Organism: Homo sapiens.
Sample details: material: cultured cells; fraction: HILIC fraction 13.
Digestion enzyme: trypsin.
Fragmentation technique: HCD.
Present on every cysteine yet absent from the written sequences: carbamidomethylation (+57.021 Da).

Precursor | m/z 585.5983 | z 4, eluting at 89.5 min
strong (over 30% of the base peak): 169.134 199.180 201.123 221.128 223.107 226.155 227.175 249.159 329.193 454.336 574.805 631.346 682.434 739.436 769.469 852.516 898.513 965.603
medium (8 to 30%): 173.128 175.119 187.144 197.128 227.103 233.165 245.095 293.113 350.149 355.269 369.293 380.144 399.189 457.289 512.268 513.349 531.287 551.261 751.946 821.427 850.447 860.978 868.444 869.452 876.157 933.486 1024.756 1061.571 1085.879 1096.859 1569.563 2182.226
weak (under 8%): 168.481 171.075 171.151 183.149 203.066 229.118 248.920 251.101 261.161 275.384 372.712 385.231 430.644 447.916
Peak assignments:
ion	m/z
y1	175.119
y3	329.193
y4	457.289
y6	682.434
y7	769.469
y8	898.513
y9	1061.571
y9(2+)	531.287
y10(2+)	574.805
y11(2+)	631.346
b2	227.175
b3	355.269
b4	454.336
b8	852.516
b9	965.603
b3-H2O(2+)	169.134
a2	199.180
internal-LS-CO	173.128
internal-VP	197.128
internal-LS	201.123
internal-SD	203.066
internal-SY-CO	223.107
internal-PK	226.155
internal-DL	229.118
internal-SY	251.101
internal-YE	293.113
internal-SYE	380.144
internal-PVSD	399.189
internal-PVSDL	512.268
Top candidate: LLKVPVSDLLLSYESPKKPGR (99%)
PTMs: none
Molecular formula: C108H183N27O30
Monoisotopic mass: 2338.3624 Da
Error: +0.7 ppm
Protein: Tubulin-specific chaperone E (TBCE, Q15813)
Protein positions: 481-501
Precursor neutral mass: 2338.364 Da
Order not shown by the fragments: P5-D8, P16-K17, P19-G20